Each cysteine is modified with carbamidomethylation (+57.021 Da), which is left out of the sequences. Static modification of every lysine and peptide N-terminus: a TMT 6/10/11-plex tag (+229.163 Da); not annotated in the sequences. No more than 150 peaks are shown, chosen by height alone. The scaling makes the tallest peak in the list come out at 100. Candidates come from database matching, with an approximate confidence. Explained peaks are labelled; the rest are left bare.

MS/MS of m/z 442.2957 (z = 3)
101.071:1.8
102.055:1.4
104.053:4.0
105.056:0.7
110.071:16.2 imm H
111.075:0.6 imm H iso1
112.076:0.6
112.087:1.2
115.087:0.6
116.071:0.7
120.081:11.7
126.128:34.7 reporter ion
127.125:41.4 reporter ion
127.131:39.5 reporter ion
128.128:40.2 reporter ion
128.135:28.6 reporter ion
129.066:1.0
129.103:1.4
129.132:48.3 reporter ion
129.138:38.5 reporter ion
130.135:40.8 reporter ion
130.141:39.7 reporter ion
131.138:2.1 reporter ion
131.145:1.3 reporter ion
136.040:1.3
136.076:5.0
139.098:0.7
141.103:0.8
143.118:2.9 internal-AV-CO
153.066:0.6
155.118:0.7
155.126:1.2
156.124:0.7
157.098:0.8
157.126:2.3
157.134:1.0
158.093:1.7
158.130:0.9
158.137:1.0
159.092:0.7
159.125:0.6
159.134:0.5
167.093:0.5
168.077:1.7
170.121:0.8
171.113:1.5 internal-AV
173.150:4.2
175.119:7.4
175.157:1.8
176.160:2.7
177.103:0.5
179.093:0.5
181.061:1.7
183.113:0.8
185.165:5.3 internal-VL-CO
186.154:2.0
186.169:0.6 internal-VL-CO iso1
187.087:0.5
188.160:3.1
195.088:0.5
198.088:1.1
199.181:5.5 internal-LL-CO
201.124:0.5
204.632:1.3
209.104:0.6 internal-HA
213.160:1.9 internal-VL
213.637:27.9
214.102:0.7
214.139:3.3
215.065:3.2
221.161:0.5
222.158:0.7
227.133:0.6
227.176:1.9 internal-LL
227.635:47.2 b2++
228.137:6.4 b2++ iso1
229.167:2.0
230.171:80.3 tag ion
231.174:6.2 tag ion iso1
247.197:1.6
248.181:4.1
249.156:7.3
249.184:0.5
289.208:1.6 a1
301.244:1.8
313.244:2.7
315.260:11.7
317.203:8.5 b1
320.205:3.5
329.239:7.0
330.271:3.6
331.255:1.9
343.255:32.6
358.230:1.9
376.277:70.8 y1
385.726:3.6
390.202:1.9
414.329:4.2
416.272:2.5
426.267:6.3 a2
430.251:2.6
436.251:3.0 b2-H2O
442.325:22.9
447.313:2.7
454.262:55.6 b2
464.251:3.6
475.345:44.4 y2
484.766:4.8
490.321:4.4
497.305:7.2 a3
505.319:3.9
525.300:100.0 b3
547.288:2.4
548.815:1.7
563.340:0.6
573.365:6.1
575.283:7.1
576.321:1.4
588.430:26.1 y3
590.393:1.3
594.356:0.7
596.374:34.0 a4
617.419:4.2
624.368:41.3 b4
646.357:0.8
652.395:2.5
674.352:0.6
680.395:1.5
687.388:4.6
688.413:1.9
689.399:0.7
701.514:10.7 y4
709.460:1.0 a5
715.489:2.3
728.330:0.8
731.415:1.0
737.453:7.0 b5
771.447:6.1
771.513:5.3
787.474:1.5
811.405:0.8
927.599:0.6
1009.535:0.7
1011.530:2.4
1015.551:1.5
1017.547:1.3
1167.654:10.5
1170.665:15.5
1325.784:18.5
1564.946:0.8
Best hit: SHAVLLVK
Probability: 0.99
Other contenders: n/a
Elemental formula: C56[13C]8H111N13[15N]2O14
Error: +0.7 ppm
Intensity explained: 72%
Backbone bonds with an ion: 7 of 7
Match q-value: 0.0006
Protein: Kinesin-like protein KIF22 (KIF22, Q14807)
Protein positions: 246-253
Protein's organism: Homo sapiens
Residues whose order the peaks leave open: none

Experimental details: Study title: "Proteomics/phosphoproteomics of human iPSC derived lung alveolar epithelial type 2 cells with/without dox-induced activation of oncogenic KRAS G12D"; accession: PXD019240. Sample organism: Homo sapiens. Digest: trypsin. Acquired on Q Exactive HF-X. Where isotope peaks gave a fragment's charge, it was converted to its singly charged m/z.